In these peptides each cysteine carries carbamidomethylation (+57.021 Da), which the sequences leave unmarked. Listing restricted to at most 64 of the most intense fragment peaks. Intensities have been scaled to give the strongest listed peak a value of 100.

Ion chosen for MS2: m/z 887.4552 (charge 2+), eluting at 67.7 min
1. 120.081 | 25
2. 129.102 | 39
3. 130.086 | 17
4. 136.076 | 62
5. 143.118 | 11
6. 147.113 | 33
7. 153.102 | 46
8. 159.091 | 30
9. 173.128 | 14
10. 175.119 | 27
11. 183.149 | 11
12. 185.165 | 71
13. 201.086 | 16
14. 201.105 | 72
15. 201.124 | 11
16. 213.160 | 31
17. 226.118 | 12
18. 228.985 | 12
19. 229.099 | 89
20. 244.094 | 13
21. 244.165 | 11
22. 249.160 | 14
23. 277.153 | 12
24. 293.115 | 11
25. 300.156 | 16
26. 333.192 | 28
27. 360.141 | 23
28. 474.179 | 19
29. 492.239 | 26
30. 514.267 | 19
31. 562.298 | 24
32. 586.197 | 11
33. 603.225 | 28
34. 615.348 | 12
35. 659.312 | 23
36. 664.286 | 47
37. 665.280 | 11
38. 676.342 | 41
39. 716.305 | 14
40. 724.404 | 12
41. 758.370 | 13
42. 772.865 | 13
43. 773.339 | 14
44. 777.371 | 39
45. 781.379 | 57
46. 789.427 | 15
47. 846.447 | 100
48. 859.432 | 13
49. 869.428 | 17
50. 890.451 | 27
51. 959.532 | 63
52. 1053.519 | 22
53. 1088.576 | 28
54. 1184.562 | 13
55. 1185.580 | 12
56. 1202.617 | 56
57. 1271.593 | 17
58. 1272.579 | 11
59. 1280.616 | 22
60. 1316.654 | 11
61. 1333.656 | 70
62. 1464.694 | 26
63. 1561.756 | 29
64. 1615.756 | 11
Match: LVPMMNELGINTQWK (0.99)
Modifications: none
Monoisotopic mass: 1772.8953 Da
Explained intensity: 60%
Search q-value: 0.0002
Residues the ladder does not order: L1-V2, T12-Q13
Explained peaks:
y1 147.113
y2 333.192
y4 562.298
y5 676.342
y6 789.427
y7 846.447
y8 959.532
y9 1088.576
y10 1202.617
y11 1333.656
y12 1464.694
y13 1561.756
y13^2 781.379
b2 213.160
y1-H2O 129.102
y1-NH3 130.086
y5-NH3 659.312
y10-NH3 1185.580
y13-NH3^2 772.865
a2 185.165
int PM-CO 201.105
int PM 229.099
int NE 244.094
int ELG 300.156
int PMM 360.141
int PMMNE 603.225
imm(W) 159.091

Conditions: Conditions of this sample: organism: Metallosphaera javensis and Candidatus Micrarchaeota ARM-1; material: whole cells; treatment: co-culture with symbiont ARM-1. Digestion was done with trypsin. Data were collected with HCD fragmentation on Orbitrap Exploris 480.